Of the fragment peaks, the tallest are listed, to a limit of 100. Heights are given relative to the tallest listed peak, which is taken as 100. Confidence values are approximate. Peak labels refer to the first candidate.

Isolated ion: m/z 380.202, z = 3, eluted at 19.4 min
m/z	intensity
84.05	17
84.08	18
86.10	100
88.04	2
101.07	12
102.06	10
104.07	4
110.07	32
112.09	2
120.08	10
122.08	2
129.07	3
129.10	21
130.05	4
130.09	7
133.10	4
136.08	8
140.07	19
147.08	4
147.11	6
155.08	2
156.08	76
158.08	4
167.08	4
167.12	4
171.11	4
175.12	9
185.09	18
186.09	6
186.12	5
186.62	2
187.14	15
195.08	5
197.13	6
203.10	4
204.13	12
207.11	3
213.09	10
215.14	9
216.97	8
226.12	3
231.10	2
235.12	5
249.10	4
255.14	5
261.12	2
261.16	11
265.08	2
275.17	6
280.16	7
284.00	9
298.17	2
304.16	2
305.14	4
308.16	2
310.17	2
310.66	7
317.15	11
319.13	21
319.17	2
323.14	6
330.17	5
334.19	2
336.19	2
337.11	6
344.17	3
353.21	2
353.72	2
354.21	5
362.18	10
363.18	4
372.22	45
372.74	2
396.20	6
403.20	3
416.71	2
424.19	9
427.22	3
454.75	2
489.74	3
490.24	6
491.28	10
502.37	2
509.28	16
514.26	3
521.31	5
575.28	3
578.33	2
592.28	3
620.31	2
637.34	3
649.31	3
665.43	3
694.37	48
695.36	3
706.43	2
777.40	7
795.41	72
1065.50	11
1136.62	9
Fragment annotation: y1+ 147.11 | y2+ 204.13 | y3+ 275.17 | y4+ 372.22 | y4++ 186.62 | y5+ 509.28 | y5++ 255.14 | y6+ 637.34 | y6++ 319.17 | y7+ 694.37 | y8+ 795.41 | y9++ 454.75 | b2+ 231.10 | y1-H2O+ 129.10 | y1-NH3+ 130.09 | y2-H2O+ 186.12 | y4-H2O+ 354.21 | y6-NH3+ 620.31 | y6-NH3++ 310.66 | y8-H2O+ 777.40 | b2-H2O+ 213.09 | b4-H2O+ 427.22 | b8-NH3++ 424.19 | a1+ 102.06 | a2+ 203.10 | internal-AG 129.07 | internal-GQ 186.09 | internal-TI-CO 187.14 | internal-TI-H2O 197.13 | internal-TI 215.14 | internal-PAG 226.12 | internal-HP 235.12 | internal-GQH 323.14 | internal-QHP 363.18 | immonium E-H2O 84.05 | immonium K-NH3 84.08 | immonium L/I 86.10 | immonium Q 101.07 | immonium H 110.07
Proposed peptide: ETITGQHPAGK
Estimated probability: 99%
Mods: none
Monoisotopic mass: 1137.5778 Da
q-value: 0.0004
Organism: Homo sapiens

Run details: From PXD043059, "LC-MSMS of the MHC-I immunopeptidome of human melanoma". The biological source of the sample is Homo sapiens. The sample: extract: MHC class I immunoprecipitated peptides. Enzyme: none (no digestion step). The instrument was orbitrap.